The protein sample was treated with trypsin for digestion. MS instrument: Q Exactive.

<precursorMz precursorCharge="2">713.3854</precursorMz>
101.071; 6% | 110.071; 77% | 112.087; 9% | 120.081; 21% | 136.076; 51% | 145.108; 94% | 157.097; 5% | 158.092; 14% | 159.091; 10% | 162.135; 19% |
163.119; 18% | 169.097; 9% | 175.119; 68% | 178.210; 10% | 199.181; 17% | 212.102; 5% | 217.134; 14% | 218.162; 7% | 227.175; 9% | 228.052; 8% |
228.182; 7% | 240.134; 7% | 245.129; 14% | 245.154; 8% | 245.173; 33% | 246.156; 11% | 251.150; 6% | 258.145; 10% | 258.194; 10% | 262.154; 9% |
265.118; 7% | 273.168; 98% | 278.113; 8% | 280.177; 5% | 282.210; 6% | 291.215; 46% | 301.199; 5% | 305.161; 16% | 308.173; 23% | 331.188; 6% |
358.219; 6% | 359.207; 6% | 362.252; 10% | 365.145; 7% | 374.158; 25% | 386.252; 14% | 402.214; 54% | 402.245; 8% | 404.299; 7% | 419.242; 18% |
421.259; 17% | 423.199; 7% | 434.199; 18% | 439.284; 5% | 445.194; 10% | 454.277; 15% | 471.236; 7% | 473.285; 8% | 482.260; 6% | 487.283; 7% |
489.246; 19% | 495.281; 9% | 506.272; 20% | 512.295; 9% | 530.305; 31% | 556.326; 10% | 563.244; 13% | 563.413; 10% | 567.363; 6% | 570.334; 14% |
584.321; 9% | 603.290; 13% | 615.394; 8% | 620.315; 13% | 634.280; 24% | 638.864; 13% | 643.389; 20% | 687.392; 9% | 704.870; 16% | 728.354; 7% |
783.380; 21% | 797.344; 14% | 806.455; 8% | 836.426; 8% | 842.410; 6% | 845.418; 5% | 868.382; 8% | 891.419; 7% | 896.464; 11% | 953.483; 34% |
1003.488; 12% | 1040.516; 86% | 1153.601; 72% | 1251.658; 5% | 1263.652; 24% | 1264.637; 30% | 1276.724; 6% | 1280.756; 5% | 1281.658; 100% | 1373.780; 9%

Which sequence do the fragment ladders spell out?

The precursor, m/z 713.3854 with charge state 2+, has neutral mass 1424.756 Da.

Starting from water plus a proton (19.018), the y series reads from the C-terminus:
y1 175.119: +156.101 = R
y3 419.242: +244.123 = maybe F + P, or L/I + M; order not shown
y4 506.272: +87.030 = S
y5 620.315: +114.043 = N
y6 783.380: +163.065 = Y
y7 896.464: +113.084 = L/I
y8 953.483: +57.019 = G
y9 1040.516: +87.033 = S
y10 1153.601: +113.085 = L/I
From the end of the y ladder to the whole peptide (MH+): 272.16 = Q with the terminal +144.10

b ladder, read from the N-terminal end, beginning with a proton (1.007):
b1 273.168: +272.161 = Q with the terminal +144.10
b2 386.252: +113.084 = L/I
b3 473.285: +87.033 = S
b4 530.305: +57.020 = G
b5 643.389: +113.084 = L/I
b6 806.455: +163.066 = Y
b 1251.658: +445.203 = unidentified residues
Whole peptide (MH+, less water) minus the last b ion: 156.09 = R

What the steps support is [iTRAQ4plex]-QLSGLYNS{244.123}R; they leave the rest open. L is written for L/I.

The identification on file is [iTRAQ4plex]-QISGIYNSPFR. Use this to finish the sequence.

244.123: PF, 244.121 by calculation
Its calculated mass is 1424.753 Da, and the precursor gives 1424.756.

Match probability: 99%
Annotation:
101.07,immonium Q
112.09,immonium R-NH3
120.08,immonium F
136.08,immonium Y
145.11,whole tag
158.09,y1-NH3
175.12,y1
217.13,int PF-CO
240.13,int ISG-H2O
245.13,int PF
245.17,a1
258.15,int ISG
273.17,b1
278.11,int YN
305.16,y2-NH3
365.15,int YNS
386.25,b2
402.21,y3-NH3
419.24,y3
473.29,b3
489.25,y4-NH3
506.27,y4
512.30,b4-H2O
530.31,b4
603.29,y5-NH3
615.39,a5
620.32,y5
643.39,b5
704.87,precursor-NH3 2+
783.38,y6
806.46,b6
896.46,y7
953.48,y8
1040.52,y9
1153.60,y10
1251.66,b10